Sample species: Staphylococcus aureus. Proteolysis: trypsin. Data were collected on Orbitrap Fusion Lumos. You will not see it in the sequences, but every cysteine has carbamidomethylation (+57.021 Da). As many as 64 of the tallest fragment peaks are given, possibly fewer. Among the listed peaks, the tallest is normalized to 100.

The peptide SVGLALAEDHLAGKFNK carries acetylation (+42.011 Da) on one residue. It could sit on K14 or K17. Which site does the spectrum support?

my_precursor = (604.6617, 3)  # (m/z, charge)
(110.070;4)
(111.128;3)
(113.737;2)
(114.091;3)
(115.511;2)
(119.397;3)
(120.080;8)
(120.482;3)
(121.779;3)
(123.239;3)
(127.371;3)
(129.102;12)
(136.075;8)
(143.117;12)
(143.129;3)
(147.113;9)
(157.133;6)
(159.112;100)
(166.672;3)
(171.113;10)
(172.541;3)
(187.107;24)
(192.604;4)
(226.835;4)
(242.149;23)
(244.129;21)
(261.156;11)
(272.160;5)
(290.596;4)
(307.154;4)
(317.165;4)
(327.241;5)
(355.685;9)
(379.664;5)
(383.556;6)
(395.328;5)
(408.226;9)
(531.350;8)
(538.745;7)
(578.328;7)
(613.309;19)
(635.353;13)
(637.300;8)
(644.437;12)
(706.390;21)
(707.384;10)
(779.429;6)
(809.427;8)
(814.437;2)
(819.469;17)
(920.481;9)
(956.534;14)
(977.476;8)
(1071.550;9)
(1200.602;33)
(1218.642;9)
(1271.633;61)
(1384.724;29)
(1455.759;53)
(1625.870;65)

On the basis of y1 at 147.113, y2 at 261.156 and y3 at 408.226, the site that fits is K14, not K17. Result: site K14, SVGLALAEDHLAGK(ac)FNK.

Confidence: 0.90
Explained peaks: 110.07 (imm H); 120.08 (imm F); 129.10 (y1-H2O); 143.12 (imm K(ac)); 147.11 (y1); 159.11 (a2); 171.11 (int. GL); 187.11 (b2); 242.15 (int. GLA); 244.13 (b3); 261.16 (y2); 408.23 (y3); 578.33 (y4); 635.35 (y5); 706.39 (y6); 819.47 (y7); 956.53 (y8); 1071.55 (y9); 1200.60 (y10); 1271.63 (y11); 1384.72 (y12); 1455.76 (y13); 1625.87 (y15)